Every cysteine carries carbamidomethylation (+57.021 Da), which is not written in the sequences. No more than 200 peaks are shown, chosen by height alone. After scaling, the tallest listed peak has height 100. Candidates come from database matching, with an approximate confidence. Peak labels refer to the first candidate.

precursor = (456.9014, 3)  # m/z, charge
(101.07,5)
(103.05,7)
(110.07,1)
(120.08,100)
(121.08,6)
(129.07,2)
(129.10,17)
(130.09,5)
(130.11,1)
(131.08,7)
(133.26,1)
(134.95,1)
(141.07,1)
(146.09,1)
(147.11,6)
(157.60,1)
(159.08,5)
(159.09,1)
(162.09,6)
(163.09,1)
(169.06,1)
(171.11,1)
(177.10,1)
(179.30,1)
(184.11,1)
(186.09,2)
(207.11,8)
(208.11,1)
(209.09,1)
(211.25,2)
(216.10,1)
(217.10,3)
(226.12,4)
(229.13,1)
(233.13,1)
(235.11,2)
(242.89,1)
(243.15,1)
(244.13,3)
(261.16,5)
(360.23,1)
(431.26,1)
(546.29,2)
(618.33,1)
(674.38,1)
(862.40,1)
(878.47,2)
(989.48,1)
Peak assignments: 101.07 immonium Q, 120.08 immonium F, 121.08 immonium F+i, 129.07 internal AG, 129.10 y1-H2O, 130.09 y1-NH3, 130.11 y1-H2O+i, 131.08 y2²⁺, 141.07 internal SA-H2O, 147.11 y1, 159.08 internal SA, 171.11 internal AV, 186.09 internal GQ, 207.11 a2, 208.11 a2+i, 216.10 internal SAG, 217.10 b2-H2O, 235.11 b2, 243.15 y2-H2O, 244.13 y2-NH3, 261.16 y2, 360.23 y3, 431.26 y4, 546.29 y5, 674.38 y6, 878.47 y8
Peptide: FSAGQGFKDAVNK
Match probability: 0.99
Could also be: none in contention
Modifications: none; Chemical formula: C61H93N17O19; Share of listed intensity explained: 86%; Bond coverage: 8 of 12; Source protein: DNA-binding protein HU family (hupB3, Q0K1U9); Position in protein: 79-91

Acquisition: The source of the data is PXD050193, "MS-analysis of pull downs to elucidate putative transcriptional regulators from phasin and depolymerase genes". The sample comes from Cupriavidus necator H16. Conditions of this sample: strain: Re2058/pCB113 (derived from H16); material: promoter pull-down eluate from crude protein extract; medium: mineral salts medium with canola oil and urea; treatment: promoter DNA pull-down. The protein sample was treated with trypsin for digestion. The mass spectrometer was Q Exactive HF. Processing: isotope clusters collapsed and converted to charge 1; other peaks left as measured.